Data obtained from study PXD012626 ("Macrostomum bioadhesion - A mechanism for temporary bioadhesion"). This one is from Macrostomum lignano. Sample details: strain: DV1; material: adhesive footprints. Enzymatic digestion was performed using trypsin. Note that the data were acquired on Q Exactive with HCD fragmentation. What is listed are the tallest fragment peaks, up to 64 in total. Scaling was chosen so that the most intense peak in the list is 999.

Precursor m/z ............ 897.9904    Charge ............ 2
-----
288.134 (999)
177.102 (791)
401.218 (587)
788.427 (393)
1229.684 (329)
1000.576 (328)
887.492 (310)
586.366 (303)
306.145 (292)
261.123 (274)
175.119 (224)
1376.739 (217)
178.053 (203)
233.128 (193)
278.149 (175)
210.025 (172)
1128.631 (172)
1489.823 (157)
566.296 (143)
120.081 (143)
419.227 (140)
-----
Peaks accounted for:
mz,ion
120.081,F immonium
175.119,y1
177.102,a1
278.149,a2
288.134,b2-H2O
306.145,b2
401.218,b3-H2O
419.227,b3
566.296,b4
586.366,y5
788.427,y7
887.492,y8
1000.576,y9
1128.631,y10
1229.684,y11
1376.739,y12
1489.823,y13
Possible sequences:
1. [Carbamidomethyl]-FTLFTQLVSDQLGLR (70%)